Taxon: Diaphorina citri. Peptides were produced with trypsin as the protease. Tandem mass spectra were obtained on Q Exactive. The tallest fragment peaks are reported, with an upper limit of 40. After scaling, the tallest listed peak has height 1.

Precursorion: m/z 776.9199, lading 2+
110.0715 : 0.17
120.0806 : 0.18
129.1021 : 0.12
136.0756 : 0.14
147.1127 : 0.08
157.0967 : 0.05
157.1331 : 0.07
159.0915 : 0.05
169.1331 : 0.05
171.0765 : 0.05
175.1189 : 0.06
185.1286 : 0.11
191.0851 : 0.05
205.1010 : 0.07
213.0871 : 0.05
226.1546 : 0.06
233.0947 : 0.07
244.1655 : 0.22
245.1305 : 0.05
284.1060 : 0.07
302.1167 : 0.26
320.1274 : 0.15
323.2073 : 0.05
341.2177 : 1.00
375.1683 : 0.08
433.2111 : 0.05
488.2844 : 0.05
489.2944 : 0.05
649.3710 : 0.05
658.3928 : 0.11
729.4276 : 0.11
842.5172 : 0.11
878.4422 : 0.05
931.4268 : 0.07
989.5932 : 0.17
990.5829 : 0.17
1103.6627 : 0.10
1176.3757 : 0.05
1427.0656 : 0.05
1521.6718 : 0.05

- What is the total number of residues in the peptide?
  Number of residues: 14.

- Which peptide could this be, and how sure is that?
  MSTMLFLAGLFPPK
ID confidence: 99%

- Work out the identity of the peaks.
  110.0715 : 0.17 [n/a]
120.0806 : 0.18 [Imm-F]
129.1021 : 0.12 [y1-H2O]
136.0756 : 0.14 [n/a]
147.1127 : 0.08 [y1]
157.0967 : 0.05 [n/a]
157.1331 : 0.07 [int(LA-CO)]
159.0915 : 0.05 [n/a]
169.1331 : 0.05 [n/a]
171.0765 : 0.05 [n/a]
175.1189 : 0.06 [n/a]
185.1286 : 0.11 [int(LA)]
191.0851 : 0.05 [a2]
205.1010 : 0.07 [int(TM-CO)]
213.0871 : 0.05 [n/a]
226.1546 : 0.06 [y2-H2O]
233.0947 : 0.07 [int(TM)]
244.1655 : 0.22 [y2]
245.1305 : 0.05 [int(ML)]
284.1060 : 0.07 [n/a]
302.1167 : 0.26 [b3-H2O]
320.1274 : 0.15 [b3]
323.2073 : 0.05 [y3-H2O]
341.2177 : 1.00 [y3]
375.1683 : 0.08 [n/a]
433.2111 : 0.05 [int(STML)]
488.2844 : 0.05 [y4]
489.2944 : 0.05 [n/a]
649.3710 : 0.05 [n/a]
658.3928 : 0.11 [y6]
729.4276 : 0.11 [y7]
842.5172 : 0.11 [y8]
878.4422 : 0.05 [n/a]
931.4268 : 0.07 [n/a]
989.5932 : 0.17 [n/a]
990.5829 : 0.17 [n/a]
1103.6627 : 0.10 [n/a]
1176.3757 : 0.05 [n/a]
1427.0656 : 0.05 [n/a]
1521.6718 : 0.05 [n/a]

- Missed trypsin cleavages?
  There are none.

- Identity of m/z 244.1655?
  The annotation at m/z 244.1655 is y2, which stands for the last 2 residues (PK), charge 1+.

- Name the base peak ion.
  m/z 341.2177 is due to y3, that is, the last 3 residues (PPK), charge 1+.